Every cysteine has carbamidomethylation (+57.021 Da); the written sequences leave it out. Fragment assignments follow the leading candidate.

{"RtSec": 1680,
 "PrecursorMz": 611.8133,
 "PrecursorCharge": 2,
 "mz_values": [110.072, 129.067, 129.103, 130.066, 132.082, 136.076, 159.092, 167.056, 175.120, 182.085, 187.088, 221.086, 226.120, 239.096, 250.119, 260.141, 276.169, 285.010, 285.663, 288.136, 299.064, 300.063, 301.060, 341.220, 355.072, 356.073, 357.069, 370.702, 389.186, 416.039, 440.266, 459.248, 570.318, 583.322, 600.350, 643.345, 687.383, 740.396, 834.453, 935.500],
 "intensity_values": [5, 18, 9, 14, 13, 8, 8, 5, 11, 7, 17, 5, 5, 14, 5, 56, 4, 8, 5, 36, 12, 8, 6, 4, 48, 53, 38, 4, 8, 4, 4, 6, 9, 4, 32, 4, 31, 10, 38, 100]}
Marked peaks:
159.09,immonium W
175.12,y1
226.12,int PQ
260.14,a2
276.17,y2
288.14,b2
389.19,b3
459.25,y8-H2O++
583.32,y5-NH3
600.35,y5
687.38,y6
834.45,y7
935.50,y8
Top candidate: TWTFSPQVTR (0.99)
Formula: C56H83N15O16
Calculated mass: 1221.6142 Da
Intensity explained: 50%
Cleavages seen: 6 of 9
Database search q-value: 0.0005
From protein: Nephrocystin-1 (NPHP1, O15259)
Neutral mass: 1221.612 Da
Order not fixed by the main ion series: T1-W2, P6-V8

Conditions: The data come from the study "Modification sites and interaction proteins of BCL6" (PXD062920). Taxon: Homo sapiens. The sample: material: BCL6 immunocomplex gel band; extract: BCL6 immunoprecipitation, in-gel trypsin digest; treatment: bait: BCL6. Proteolysis was carried out with trypsin. These are HCD spectra acquired on Orbitrap Fusion Lumos.